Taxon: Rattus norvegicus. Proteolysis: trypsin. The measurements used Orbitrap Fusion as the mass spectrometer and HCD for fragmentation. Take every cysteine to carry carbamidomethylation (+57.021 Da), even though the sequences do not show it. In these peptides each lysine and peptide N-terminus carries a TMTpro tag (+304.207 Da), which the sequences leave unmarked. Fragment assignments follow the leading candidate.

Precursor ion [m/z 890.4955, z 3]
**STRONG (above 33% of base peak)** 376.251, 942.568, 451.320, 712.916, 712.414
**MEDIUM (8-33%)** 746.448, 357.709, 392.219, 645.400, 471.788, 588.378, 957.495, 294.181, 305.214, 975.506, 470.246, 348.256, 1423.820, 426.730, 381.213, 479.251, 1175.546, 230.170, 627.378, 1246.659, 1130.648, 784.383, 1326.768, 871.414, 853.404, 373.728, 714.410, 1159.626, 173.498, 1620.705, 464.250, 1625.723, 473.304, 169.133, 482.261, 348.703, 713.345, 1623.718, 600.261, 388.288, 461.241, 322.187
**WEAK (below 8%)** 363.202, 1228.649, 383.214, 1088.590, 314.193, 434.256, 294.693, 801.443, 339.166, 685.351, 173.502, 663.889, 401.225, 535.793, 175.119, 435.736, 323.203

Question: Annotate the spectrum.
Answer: {"y1 +K": 451.320, "y2 +H": 588.378, "y2++": 294.693, "y3 +G": 645.400, "y3++": 323.203, "y4 +T": 746.448, "y4++": 373.728, "y6 +PV": 942.568, "y6++": 471.788, "y8 +ST": 1130.648, "y10 +PV": 1326.768, "y10++": 663.889, "y11 +P": 1423.820, "y11++": 712.414, "b1 +A": 376.251, "b2 +P": 473.304, "b4 +PG": 627.378, "b5 +S": 714.410, "b6 +S": 801.443, "b8 +SS": 975.506, "b9 +I": 1088.590, "b10 +A": 1159.626, "b11 +S": 1246.659, "b8-H2O": 957.495, "b11-H2O": 1228.649, "a1": 348.256, "int PPV": 294.181, "int PPGS": 339.166, "int SPPV": 381.213, "int PPVST": 482.261, "intact tag": 305.214, "y11++ 13C": 712.916}

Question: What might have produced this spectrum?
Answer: APPGSSSSIASPPVSTPVTGHK
Estimated confidence: firm

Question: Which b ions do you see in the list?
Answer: b1, b2, b4, b5, b6, b8, b9, b10 and b11.

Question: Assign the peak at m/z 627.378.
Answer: m/z 627.378 is labelled b4, which refers to the first 4 residues (APPG), charge 1+.

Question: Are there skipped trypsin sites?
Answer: Missed cleavages: none.

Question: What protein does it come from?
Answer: Lipoma-preferred partner homolog (Lpp, Q5XI07), residues 142 to 163.